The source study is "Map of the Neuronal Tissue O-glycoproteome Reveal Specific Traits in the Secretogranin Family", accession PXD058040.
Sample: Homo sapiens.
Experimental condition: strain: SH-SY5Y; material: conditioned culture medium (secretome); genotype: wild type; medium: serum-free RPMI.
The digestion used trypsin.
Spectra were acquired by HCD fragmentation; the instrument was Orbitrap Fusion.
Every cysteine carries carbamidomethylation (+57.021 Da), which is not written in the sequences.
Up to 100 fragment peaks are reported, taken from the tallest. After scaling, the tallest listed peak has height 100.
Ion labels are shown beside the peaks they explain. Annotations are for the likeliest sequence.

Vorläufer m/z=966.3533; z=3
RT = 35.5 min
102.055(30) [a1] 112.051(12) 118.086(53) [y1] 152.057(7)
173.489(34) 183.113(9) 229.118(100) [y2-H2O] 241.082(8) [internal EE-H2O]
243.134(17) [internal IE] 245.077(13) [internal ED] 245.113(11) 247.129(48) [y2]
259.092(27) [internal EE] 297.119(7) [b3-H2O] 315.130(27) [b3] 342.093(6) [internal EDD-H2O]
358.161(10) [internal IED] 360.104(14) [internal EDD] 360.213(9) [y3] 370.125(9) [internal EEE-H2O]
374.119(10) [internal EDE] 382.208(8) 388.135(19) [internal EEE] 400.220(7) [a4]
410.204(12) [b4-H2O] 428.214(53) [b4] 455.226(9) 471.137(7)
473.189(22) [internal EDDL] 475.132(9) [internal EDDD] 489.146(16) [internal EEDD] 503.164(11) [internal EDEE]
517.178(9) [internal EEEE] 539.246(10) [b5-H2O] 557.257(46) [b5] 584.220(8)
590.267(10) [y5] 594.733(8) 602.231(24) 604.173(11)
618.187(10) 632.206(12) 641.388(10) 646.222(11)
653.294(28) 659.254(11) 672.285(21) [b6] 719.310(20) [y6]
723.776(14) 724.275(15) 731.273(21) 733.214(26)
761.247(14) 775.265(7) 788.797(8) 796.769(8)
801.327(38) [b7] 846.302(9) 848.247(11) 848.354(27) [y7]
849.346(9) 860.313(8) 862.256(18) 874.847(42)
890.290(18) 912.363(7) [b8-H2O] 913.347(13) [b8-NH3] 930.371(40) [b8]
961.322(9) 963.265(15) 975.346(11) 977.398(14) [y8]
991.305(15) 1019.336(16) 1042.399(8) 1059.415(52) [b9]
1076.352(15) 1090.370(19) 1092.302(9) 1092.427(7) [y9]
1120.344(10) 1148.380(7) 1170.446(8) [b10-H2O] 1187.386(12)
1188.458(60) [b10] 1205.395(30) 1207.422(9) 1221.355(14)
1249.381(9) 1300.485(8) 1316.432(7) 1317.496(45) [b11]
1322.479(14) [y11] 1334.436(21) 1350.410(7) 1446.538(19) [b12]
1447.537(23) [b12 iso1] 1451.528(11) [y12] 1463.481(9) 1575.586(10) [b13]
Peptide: ENAIEDEEEEEEEDDDEEEDDLEV, almost certain, 99%
Theoretical neutral mass: 2896.0425 Da | Precursor mass error: -1.5 ppm | Backbone bonds with an ion: 19 of 23 | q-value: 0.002 | Source protein: Protein disulfide-isomerase A4 (PDIA4, P13667) | Residues: 35-58 | Species: Homo sapiens | Precursor neutral mass: 2896.038 Da